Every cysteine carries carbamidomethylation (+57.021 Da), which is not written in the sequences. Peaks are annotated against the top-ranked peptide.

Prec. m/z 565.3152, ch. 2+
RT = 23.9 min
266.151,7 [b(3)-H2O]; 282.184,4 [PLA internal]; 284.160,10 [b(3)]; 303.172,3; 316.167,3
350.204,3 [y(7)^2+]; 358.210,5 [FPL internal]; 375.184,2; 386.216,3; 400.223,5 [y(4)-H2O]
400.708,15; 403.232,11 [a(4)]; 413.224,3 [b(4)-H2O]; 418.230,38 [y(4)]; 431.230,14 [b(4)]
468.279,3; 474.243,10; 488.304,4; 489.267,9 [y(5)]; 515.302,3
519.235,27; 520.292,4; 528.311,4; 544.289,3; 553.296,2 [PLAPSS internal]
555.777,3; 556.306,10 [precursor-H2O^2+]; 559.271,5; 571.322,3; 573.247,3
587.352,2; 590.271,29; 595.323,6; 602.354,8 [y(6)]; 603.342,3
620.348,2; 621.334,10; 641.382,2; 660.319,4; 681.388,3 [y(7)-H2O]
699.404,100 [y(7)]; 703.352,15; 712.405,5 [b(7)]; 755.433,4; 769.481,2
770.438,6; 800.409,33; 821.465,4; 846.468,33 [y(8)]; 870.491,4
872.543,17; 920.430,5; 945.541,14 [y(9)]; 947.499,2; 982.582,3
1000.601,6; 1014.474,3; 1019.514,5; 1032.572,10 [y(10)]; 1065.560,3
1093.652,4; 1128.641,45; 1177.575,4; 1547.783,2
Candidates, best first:
1. PSVFPLAPSSK | almost certain
Molecular formula: C53H84N12O15 | Monoisotopic mass: 1128.6179 Da | Share of listed intensity explained: 48% | Precursor neutral mass: 1128.616 Da | Peptide ends: one end was not made by the enzyme

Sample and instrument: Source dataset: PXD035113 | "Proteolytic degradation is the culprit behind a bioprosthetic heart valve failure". The sample was taken from Homo sapiens. Leaflet tissue homogenised in T-PER with protease inhibitors, acetone precipitation, urea, DTT/iodoacetamide, trypsin digestion, C18 ZipTip desalting; nanoUHPLC C18 (Bruker Fifteen column), timsTOF Pro DDA-PASEF, positive mode. Protease: trypsin.